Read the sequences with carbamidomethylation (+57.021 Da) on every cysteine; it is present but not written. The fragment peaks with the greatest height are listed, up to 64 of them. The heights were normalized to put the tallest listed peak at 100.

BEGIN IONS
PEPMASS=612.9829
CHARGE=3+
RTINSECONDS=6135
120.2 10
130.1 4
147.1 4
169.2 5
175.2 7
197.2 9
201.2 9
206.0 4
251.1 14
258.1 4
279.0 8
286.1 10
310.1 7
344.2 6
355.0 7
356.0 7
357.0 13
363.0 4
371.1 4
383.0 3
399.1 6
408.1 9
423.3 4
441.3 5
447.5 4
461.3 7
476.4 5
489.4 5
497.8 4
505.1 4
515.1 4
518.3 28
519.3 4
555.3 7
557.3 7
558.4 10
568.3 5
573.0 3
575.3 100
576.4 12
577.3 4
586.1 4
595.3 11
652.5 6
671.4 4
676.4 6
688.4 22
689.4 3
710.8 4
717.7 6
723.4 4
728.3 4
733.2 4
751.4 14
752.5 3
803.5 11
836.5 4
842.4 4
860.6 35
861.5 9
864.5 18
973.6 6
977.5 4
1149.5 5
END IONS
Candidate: MFEFPVLIGDIGGTNAR (0.99)
Modified residues: none; Formula: C83H129N21O24S; Theoretical neutral mass: 1835.9240 Da; Explained intensity: 64%; Bonds covered: 12 of 16; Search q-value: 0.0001
Assigned peaks:
mz,ion
175.2,y(1)
461.3,y(4)
518.3,y(5)
575.3,y(6)
688.4,y(7)
803.5,y(8)
860.6,y(9)
973.6,y(10)
279.0,b(2)
408.1,b(3)
555.3,b(4)
751.4,b(6)
864.5,b(7)
977.5,b(8)
489.4,b(8)²⁺
558.4,y(6)-NH3
671.4,y(7)-NH3
842.4,y(9)-H2O
251.1,a(2)
723.4,a(6)
836.5,a(7)
120.2,immonium F
519.3,y(5) 13C
576.4,y(6) 13C
689.4,y(7) 13C
752.5,b(6) 13C
861.5,y(9) 13C

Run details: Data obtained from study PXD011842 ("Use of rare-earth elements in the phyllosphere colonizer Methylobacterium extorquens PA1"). This one is from Methylorubrum extorquens PA1. Recorded for this sample: strain: PA1; material: bacterial cells. Digested with trypsin. Spectra from Orbitrap Fusion, fragmentation method HCD. MS2 resolution: low (0.5 m/z tolerance).